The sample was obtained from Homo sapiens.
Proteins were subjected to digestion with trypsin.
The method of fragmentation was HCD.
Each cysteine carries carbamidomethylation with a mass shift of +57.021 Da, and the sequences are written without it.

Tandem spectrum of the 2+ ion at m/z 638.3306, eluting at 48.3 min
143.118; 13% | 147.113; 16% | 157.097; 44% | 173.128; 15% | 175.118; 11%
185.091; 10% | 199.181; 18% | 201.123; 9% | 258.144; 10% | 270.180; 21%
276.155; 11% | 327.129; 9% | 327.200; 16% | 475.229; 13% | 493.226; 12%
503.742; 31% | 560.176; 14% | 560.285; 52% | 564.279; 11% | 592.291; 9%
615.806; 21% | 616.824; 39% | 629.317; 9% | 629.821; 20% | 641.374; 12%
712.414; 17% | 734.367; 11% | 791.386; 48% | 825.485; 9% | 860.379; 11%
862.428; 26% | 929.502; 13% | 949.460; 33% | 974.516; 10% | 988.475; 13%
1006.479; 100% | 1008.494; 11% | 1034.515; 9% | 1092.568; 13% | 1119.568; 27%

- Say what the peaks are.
  147.113  y1 +K
276.155  y2 +E
734.367  y6
791.386  y7 +G
862.428  y8 +A
949.460  y9 +S
475.229  y9++
1006.479  y10 +G
503.742  y10++
1119.568  y11 +L
560.285  y11++
157.097  b1 +[+43.0058]-L
270.180  b2 +L
327.200  b3 +G
629.317  b7
258.144  y2-H2O
988.475  y10-H2O
629.821  precursor-NH3++

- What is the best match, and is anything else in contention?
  {"[+43.0058]-LLGSAGSNKEEK": "99%"}

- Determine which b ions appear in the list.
  b1, b2, b3 and b7.